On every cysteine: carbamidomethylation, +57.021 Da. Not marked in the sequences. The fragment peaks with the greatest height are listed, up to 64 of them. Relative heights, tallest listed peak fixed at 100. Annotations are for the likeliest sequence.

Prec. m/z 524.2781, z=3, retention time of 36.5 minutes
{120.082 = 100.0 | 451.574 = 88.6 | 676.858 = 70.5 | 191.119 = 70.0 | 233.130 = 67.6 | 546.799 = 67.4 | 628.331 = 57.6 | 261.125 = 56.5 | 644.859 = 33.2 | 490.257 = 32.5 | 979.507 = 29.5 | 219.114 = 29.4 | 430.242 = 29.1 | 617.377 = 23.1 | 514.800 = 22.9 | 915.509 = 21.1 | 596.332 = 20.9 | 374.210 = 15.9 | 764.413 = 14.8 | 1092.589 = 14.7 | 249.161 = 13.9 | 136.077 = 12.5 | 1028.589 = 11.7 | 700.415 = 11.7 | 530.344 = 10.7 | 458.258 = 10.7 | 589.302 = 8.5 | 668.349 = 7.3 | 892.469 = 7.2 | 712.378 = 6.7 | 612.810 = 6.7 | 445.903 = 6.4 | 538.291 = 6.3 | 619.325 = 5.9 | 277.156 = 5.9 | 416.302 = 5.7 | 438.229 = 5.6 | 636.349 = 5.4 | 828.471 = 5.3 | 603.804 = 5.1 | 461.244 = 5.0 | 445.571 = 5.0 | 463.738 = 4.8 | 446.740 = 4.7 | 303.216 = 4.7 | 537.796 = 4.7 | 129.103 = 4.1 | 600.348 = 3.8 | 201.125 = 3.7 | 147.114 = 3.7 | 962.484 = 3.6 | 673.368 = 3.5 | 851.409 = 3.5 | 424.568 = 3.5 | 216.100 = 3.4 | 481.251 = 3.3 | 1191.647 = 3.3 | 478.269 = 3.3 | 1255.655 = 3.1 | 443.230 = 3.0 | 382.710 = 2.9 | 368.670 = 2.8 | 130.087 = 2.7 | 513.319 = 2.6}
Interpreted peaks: y1 +K = 147.11 | y2 +R = 303.22 | y3 +L = 416.30 | y4 +N = 530.34 | y5 +S = 617.38 | y6 +M(ox) = 764.41 | y6++ = 382.71 | y7 +Q = 892.47 | y7++ = 446.74 | y8 +S = 979.51 | y8++ = 490.26 | y9 +L = 1092.59 | y9++ = 546.80 | y10 +Y = 1255.66 | y10++ = 628.33 | y11++ +P = 676.86 | y11+++ = 451.57 | y12++ +A = 712.38 | b2 +FA = 219.11 | y1-H2O = 129.10 | y1-NH3 = 130.09 | y4-NH3 = 513.32 | y5-NH3 = 600.35 | y6-CH4SO = 700.42 | y7-CH4SO = 828.47 | y7-NH3++ = 438.23 | y8-CH4SO = 915.51 | y8-NH3 = 962.48 | y8-CH4SO++ = 458.26 | y8-H2O++ = 481.25 | y9-CH4SO = 1028.59 | y9-CH4SO++ = 514.80 | y9-H2O++ = 537.80 | y9-NH3++ = 538.29 | y10-CH4SO++ = 596.33 | y10-H2O++ = 619.33 | y11-CH4SO++ = 644.86 | y11-NH3++ = 668.35 | a2 = 191.12 | int(LS) = 201.13 | int(SQ) = 216.10 | int(PY-CO) = 233.13 | int(YL-CO) = 249.16 | int(PY) = 261.13 | int(YL) = 277.16 | int(PYL) = 374.21 | int(PYLS) = 461.24 | int(PYLSQ) = 589.30 | immonium F = 120.08 | immonium Y = 136.08
Peptide candidates:
  FAPYLSQM(ox)SNLRK (confident)
Modified residues: oxidation on M8; Molecular formula: C70H111N19O20S; Theoretical neutral mass: 1569.7973 Da; Mass error: +9.6 ppm; Intensity explained: 92%; Backbone bonds with an ion: 12 of 12; Species: Homo sapiens; Precursor neutral mass: 1569.812 Da

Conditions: Sample origin: Homo sapiens. Digestion of the proteins employed trypsin. Fragmentation = HCD.